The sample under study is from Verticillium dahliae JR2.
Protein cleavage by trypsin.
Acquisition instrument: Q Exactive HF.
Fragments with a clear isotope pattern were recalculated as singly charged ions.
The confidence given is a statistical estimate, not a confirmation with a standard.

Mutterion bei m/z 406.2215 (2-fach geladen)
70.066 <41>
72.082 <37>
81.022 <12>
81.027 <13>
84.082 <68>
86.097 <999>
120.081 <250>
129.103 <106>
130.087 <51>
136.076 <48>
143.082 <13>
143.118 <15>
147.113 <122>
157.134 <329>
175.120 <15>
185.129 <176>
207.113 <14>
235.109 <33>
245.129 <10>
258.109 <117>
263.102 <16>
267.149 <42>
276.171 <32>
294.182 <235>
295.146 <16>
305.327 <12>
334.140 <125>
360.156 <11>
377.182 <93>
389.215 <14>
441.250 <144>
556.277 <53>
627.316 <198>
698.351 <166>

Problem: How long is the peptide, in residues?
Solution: Length: 7 residues.

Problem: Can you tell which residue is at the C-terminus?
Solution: K, lysine.

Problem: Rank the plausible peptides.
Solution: LAADFFK - firm

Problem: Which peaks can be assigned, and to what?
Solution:
86.097: immonium L/I
157.134: a2
120.081: immonium F
294.182: y2
627.316: y5
185.129: b2
698.351: y6
441.250: y3
334.140: ADF internal
147.113: y1
258.109: AAD internal
129.103: y1-H2O
84.082: immonium K-NH3
556.277: y4
130.087: y1-NH3
267.149: FF-CO internal
235.109: DF-CO internal
276.171: y2-H2O
295.146: FF internal
263.102: DF internal
143.082: AA internal

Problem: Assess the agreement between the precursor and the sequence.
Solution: Compared with the calculated m/z (406.2211), the error amounts to +1.1 ppm.

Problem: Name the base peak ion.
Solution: Peak m/z 86.097 -> immonium L/I: the immonium ion of leucine or isoleucine.

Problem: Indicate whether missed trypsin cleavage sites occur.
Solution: Zero.